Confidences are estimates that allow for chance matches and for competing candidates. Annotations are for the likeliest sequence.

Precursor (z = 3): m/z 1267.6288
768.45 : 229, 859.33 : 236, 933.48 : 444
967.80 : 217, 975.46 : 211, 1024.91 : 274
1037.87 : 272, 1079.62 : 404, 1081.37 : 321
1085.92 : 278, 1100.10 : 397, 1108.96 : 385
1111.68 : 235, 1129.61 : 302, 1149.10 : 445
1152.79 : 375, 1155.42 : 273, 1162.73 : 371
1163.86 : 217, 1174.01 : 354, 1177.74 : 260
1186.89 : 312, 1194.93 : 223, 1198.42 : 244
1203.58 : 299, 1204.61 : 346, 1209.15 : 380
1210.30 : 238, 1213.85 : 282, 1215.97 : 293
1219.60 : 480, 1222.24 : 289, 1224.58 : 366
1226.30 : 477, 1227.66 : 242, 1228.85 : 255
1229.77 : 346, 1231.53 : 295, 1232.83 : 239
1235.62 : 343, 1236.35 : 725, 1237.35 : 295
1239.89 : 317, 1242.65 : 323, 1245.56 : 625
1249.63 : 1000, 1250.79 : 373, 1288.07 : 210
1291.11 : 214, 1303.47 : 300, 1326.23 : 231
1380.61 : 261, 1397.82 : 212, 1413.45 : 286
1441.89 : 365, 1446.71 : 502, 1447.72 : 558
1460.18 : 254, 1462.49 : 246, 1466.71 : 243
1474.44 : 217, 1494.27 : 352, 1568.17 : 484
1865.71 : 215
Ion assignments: {"1079.62": "y(8)+", "1242.65": "y(9)+", "1446.71": "y(11)+", "967.80": "y(16)++", "1024.91": "y(17)++", "1081.37": "y(18)++", "1239.89": "y(21)++", "1235.62": "b(9)+", "1865.71": "b(15)+", "933.48": "b(15)++", "1177.74": "b(20)++", "975.46": "y(7)-NH3+", "1447.72": "y(11)+ isotope"}
Potential peptides:
  (tmt)-M(ox)TEAQEDGQSTSELIGQFGVGFYSAFLVADK(tmt) selected as M+1 [0.60]
  (tmt)-M(ox)TEAQEDGQSTSELIGQ(deam)FGVGFYSAFLVADK(tmt) [0.10]
  something else [0.30]
Precursor neutral mass: 3799.865 Da (M+1 peak)

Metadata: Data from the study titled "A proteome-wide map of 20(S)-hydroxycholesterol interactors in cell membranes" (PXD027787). Material from Mus musculus was analysed. Sample conditions: strain: NIH3T3; material: cell lysate; extract: biotinylated 20(S)-hydroxycholesterol probe pulldown; method: TMT6plex labelling, real-time search. Digestion enzyme: trypsin. MS/MS fragmentation: CID. Fragment tolerance: 0.5 m/z.